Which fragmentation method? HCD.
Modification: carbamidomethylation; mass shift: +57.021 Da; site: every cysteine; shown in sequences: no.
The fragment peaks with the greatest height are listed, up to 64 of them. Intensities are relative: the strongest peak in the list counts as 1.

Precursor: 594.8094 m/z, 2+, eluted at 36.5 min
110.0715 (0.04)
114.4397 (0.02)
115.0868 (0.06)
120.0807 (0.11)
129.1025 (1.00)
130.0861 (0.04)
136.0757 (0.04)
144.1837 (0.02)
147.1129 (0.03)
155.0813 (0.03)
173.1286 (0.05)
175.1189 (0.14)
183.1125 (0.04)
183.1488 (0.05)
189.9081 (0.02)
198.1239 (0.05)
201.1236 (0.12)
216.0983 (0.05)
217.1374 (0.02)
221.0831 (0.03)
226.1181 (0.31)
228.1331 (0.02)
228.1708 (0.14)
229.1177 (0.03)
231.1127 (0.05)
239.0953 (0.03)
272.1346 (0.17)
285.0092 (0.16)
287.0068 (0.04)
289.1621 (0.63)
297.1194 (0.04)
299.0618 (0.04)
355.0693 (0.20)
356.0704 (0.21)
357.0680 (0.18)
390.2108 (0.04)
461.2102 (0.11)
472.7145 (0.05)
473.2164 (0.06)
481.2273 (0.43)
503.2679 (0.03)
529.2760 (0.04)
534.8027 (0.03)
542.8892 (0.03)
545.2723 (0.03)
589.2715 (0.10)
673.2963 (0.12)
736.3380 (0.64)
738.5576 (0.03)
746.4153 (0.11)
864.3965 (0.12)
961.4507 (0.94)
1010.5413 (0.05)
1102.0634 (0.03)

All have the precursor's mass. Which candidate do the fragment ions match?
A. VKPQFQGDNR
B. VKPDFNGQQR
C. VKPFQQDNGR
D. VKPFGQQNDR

Candidate A, VKPQFQGDNR. The matched b and y ions number 10 for A, 6 for B, 8 for C and 6 for D.

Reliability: almost certain
Labelled peaks: y8 (961.4507); y6 (736.3380); y2 (289.1621); y8++ (481.2273); int(PQ) (226.1181); y2-NH3 (272.1346); b2 (228.1708); y1 (175.1189); int(PQFQGD) (673.2963); y7 (864.3965); imm(F) (120.0807); y4 (461.2102); y5 (589.2715); y8-NH3++ iso1 (473.2164); y8-NH3++ (472.7145); int(PQ-CO) (198.1239); y9++ (545.2723)